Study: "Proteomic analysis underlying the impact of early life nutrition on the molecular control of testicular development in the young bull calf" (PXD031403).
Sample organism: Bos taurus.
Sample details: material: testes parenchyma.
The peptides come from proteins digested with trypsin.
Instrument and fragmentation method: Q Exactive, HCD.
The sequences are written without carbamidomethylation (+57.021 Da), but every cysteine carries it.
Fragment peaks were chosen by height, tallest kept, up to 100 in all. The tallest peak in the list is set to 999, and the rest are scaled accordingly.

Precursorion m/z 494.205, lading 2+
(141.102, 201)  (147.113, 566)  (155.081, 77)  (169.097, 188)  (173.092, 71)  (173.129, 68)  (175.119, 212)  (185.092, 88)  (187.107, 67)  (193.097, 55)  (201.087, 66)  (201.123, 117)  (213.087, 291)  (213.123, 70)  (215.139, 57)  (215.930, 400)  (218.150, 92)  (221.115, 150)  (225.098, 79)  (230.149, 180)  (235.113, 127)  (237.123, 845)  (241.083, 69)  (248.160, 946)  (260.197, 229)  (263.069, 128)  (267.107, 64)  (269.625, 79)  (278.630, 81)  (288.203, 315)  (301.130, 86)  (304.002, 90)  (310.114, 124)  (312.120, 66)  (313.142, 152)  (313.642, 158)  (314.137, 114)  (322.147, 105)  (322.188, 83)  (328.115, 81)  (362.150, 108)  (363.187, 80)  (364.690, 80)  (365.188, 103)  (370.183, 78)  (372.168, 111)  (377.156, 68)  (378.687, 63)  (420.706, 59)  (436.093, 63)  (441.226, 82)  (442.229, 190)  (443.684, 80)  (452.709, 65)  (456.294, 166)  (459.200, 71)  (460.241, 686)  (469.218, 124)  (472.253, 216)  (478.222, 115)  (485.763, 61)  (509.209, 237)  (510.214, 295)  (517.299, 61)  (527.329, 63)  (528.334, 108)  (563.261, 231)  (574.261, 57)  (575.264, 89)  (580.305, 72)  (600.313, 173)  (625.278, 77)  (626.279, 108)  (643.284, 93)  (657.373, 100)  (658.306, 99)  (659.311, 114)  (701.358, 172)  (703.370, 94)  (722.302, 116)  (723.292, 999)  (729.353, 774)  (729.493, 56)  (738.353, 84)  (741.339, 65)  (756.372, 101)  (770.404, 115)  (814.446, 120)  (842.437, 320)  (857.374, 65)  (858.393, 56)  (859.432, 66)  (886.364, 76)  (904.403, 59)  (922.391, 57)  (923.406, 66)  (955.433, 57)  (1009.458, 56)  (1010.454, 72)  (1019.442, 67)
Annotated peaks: y(1) 175.119, a(2) 237.123, y(2) 288.203, y(5)²⁺ 362.150, y(6)²⁺ 443.684, y(4) 563.261, y(5) 723.292, y(6) 886.364
Peptide matches: {"TYCCDLR": "almost certain"}
PTMs: only the fixed ones; Formula: C39H62N12O14S2; Intensity explained: 19%; Bonds covered: 5 of 6; Protein: Mitochondrial carrier homolog 2 (MTCH2, Q9N285); Species: Bos taurus; Order not shown by the fragments: C4-D5